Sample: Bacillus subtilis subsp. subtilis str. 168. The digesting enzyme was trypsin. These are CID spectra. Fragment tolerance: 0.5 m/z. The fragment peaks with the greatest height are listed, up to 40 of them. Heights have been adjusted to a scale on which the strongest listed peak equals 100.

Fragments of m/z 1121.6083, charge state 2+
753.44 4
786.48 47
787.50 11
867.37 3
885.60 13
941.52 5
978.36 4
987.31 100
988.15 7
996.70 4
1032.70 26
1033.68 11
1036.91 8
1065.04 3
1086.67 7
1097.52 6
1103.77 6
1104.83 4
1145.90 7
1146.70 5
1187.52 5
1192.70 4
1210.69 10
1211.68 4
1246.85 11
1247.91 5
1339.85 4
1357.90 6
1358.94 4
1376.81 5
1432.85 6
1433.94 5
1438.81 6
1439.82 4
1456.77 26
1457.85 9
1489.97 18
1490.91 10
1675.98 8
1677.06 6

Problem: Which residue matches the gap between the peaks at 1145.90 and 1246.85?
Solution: The step is 100.95; threonine (T) has residue mass 101.05 and matches it.

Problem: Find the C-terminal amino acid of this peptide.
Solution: K, lysine.

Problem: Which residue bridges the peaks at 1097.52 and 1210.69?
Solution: Between the peaks lies a gap of 113.17, matching leucine or isoleucine (L/I), for which the residue mass is 113.08.

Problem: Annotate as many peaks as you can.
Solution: [(786.48, "y8"), (885.60, "y9 +V"), (1032.70, "y10 +F"), (1145.90, "y11 +I"), (1246.85, "y12 +T"), (1432.85, "y14 +GE"), (1489.97, "y15 +G"), (1675.98, "y16 +W"), (987.31, "y19²⁺ +PEA"), (1036.91, "y20²⁺ +V"), (753.44, "b7"), (867.37, "b9 +GG"), (1097.52, "b11 +ET"), (1210.69, "b12 +I"), (1456.77, "b14 +FV"), (1192.70, "b12-H2O"), (1339.85, "b13-H2O"), (1438.81, "b14-H2O"), (787.50, "y8 isotope"), (1033.68, "y10 isotope"), (1211.68, "b12 isotope"), (1247.91, "y12 isotope"), (1433.94, "y14 isotope"), (1457.85, "b14 isotope"), (1490.91, "y15 isotope"), (1677.06, "y16 isotope")]

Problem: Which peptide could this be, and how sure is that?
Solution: GLVPEAWGGETIFVPLSALTGK
Reliability: near certain

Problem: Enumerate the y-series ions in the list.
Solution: y8, y9, y10, y11, y12, y14, y15, y16, y19 and y20.